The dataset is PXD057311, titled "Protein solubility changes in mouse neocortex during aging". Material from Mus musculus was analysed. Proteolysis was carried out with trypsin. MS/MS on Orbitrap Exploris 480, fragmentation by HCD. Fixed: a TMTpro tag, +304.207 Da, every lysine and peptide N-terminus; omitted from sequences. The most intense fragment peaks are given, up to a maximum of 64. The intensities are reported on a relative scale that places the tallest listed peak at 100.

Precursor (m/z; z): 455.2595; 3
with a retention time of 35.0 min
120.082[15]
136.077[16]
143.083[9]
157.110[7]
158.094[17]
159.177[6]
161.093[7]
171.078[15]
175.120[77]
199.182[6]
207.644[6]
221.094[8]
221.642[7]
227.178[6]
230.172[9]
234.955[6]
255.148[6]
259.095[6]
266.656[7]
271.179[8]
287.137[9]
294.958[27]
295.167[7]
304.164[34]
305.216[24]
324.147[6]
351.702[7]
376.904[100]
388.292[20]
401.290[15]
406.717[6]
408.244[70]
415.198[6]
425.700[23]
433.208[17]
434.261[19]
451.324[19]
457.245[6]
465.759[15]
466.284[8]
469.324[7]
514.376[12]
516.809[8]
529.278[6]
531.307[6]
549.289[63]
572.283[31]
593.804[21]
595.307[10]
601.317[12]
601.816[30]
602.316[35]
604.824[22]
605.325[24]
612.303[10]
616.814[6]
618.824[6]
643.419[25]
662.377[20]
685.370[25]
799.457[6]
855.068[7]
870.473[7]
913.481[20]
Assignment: EDLIREER
Conf.: 99%
Chemical formula: C51[13C]7H99N15[15N]2O20 | Backbone bonds with an ion: 6 of 7 | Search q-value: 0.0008 | Source protein: U5 small nuclear ribonucleoprotein 200 kDa helicase (Snrnp200, Q6P4T2) | Position in protein: 369-376 | Protein's organism: Mus musculus | Observed mass: 1362.757 Da | Residues the ladder does not order: I4-R5
Assignments: 157.110 y(1)-18 | 158.094 y(1)-17 | 175.120 y(1) | 199.182 int(LI-28) | 227.178 int(LI) | 259.095 int(EE) | 287.137 y(2)-17 | 304.164 y(2) | 305.216 whole tag | 351.702 y(5)^2 | 408.244 y(6)^2 | 415.198 y(3)-18 | 433.208 y(3) | 434.261 b(1) | 457.245 y(7)-17^2 | 465.759 y(7)^2 | 466.284 b(5)^2 | 549.289 b(2) | 572.283 y(4)-17 | 662.377 b(3) | 685.370 y(5)-17 | 913.481 y(7)-17